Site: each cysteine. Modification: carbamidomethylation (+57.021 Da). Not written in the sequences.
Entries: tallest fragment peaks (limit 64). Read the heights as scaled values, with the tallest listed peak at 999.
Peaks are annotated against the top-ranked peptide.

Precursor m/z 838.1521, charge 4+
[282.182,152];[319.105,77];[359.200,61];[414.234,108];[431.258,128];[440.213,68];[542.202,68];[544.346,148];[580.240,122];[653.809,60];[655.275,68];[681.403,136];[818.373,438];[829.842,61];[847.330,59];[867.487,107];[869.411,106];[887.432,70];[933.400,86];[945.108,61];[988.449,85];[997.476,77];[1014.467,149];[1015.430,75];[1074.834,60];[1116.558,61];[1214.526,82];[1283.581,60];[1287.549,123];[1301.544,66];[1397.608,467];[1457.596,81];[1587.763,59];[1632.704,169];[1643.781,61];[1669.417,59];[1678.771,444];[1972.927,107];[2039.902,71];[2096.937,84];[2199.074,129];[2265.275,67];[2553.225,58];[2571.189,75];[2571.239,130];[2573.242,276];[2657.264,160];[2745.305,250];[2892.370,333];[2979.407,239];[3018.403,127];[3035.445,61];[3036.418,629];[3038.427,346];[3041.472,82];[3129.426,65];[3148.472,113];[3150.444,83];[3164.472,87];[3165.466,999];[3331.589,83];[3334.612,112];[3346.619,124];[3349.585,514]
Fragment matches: 431.26 y4, 544.35 y5 +I, 681.40 y6 +H, 867.49 y7 +W, 869.41 y14++, 2571.24 y21, 2745.31 y23 +SS, 2892.37 y24 +F, 2979.41 y25 +S, 3036.42 y26 +G, 3165.47 y27 +E, 414.23 y4-NH3, 2553.23 y21-H2O, 3018.40 y26-H2O, 440.21 b5-H2O, 3129.43 b27-NH3, 3349.59 precursor
Sequence: ALEGSFSSPNYPKPHPELAYCVWHIQVGK and a potassium ion in place of a proton (+37.956 Da), position not fixed by the fragments
Probability: 0.40
Observed mass: 3348.579 Da

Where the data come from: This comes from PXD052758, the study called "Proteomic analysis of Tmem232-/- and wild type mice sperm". Material from Mus musculus was analysed. Conditions of this sample: material: sperm from caudal epididymis; time: 8 weeks old; multiplexed genotypes: Tmem232 knockout and wild type. The protein sample was treated with trypsin for digestion. Which instrument? timsTOF Pro. Note that fragments of known charge are reported as if singly charged.